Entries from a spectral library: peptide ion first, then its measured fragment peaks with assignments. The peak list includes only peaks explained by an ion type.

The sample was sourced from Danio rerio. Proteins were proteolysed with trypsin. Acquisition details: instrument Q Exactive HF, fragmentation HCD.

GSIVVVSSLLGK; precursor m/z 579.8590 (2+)
[129.103]=100 y1-H2O
[130.087]=17 y1-NH3
[147.113]=25 y1
[186.125]=13 y2-H2O
[204.135]=29 y2
[240.135]=92 b3-H2O
[258.145]=69 b3
[284.197]=20 internal LLG
[317.218]=27 y3
[329.220]=21 a4
[357.214]=33 b4
[517.333]=13 y5
[604.368]=41 y6
[703.438]=87 y7
[802.506]=99 y8
[901.577]=54 y9
P(correct): 99%

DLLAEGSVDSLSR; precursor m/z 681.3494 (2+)
[157.134]=11 internal LA-CO
[175.119]=11 y1
[185.129]=12 internal LA
[187.071]=4 internal EG
[199.181]=15 internal LL-CO
[201.089]=4 internal AE
[201.124]=60 a2
[227.176]=6 internal LL
[229.119]=91 b2
[262.152]=5 y2
[314.171]=4 internal LAE
[342.203]=41 b3
[413.242]=13 b4
[462.269]=27 y4
[577.295]=17 y5
[676.369]=13 y6
[763.398]=16 y7
[820.418]=88 y8
[931.458]=10 y9-H2O
[949.461]=82 y9
[1002.488]=4 y10-H2O
[1020.498]=100 y10
[1133.580]=20 y11
P(correct): 99%

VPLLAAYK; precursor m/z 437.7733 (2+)
[129.103]=29 y1-H2O
[130.087]=12 y1-NH3
[136.076]=18 immonium Y
[147.113]=21 y1
[169.134]=14 a2
[197.129]=9 b2
[298.214]=4 internal LLA
[310.177]=14 y2
[324.228]=10 internal PLL
[381.215]=7 y3
[388.240]=100 y7(2+)
[395.264]=5 internal PLLA
[452.252]=18 y4
[466.306]=9 internal PLLAA
[565.337]=49 y5
[678.418]=40 y6
[775.477]=28 y7
P(correct): 99%

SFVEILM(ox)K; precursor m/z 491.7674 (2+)
[120.081]=72 immonium F
[129.103]=54 y1-H2O
[130.087]=15 y1-NH3
[147.114]=30 y1
[207.113]=100 a2
[235.110]=36 b2
[294.150]=19 y2
[306.182]=30 a3
[407.236]=13 y3
[585.364]=13 y5-CH4SO
[649.364]=24 y5
[748.429]=16 y6
P(correct): 99%

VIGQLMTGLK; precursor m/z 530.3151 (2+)
[129.103]=78 y1-H2O
[130.087]=10 y1-NH3
[147.113]=24 y1
[185.165]=100 a2
[213.160]=38 b2
[418.270]=9 y4
[549.305]=15 y5
[662.387]=18 y6
[847.474]=86 y8
P(correct): 99%